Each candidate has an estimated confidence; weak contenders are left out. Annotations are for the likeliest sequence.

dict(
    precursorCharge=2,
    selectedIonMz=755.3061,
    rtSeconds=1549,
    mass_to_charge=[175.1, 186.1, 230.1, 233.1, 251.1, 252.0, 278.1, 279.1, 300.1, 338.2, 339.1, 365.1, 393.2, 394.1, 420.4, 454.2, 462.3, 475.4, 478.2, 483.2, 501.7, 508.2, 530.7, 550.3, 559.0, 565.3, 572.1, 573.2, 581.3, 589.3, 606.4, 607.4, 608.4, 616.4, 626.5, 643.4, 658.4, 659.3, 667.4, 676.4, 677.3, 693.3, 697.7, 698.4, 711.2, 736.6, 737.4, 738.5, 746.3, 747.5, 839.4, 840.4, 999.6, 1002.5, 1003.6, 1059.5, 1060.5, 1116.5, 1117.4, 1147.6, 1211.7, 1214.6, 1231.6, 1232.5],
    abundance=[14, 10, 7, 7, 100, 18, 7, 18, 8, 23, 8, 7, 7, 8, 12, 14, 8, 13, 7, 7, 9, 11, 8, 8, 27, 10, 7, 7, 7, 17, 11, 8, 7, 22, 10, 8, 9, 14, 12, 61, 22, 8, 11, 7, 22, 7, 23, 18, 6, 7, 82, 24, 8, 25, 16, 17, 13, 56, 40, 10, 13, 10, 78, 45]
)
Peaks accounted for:
y1 +R: 175.1
y2 +Y: 338.2
y3 +H: 475.4
y4 +N: 589.3
y5 +S: 676.4
y6 +Y: 839.4
y6²⁺: 420.4
y7 +Y: 1002.5
y7²⁺: 501.7
y8 +G: 1059.5
y9 +G: 1116.5
y9²⁺: 559.0
y10 +D: 1231.6
y10²⁺: 616.4
y11²⁺ +Y: 697.7
b2 +DY: 279.1
b3 +D: 394.1
b5 +GG: 508.2
y5-NH3: 659.3
a2: 251.1
prec-H2O²⁺: 746.3
y5 iso1: 677.3
y6 iso1: 840.4
y7 iso1: 1003.6
y8 iso1: 1060.5
y9 iso1: 1117.4
y10 iso1: 1232.5
Rank 1: DYDGGYYSNHYR (99%)
PTMs: none
Formula: C67H84N18O23
Calculated monoisotopic mass: 1508.5957 Da
Bonds covered: 11 of 11
Neutral mass: 1508.598 Da
Order not fixed by the main ion series: none

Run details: Conditions of this sample: organism: enrichment culture (Acetobacterium wieringae and Comamonas sp.); material: cells; medium: H2/bicarbonate minimal medium; treatment: no isoprene; time: 10 days. The protease here was trypsin. Recorded with HCD fragmentation (instrument: Orbitrap Fusion Lumos). Fragment m/z values are accurate only to about 0.5.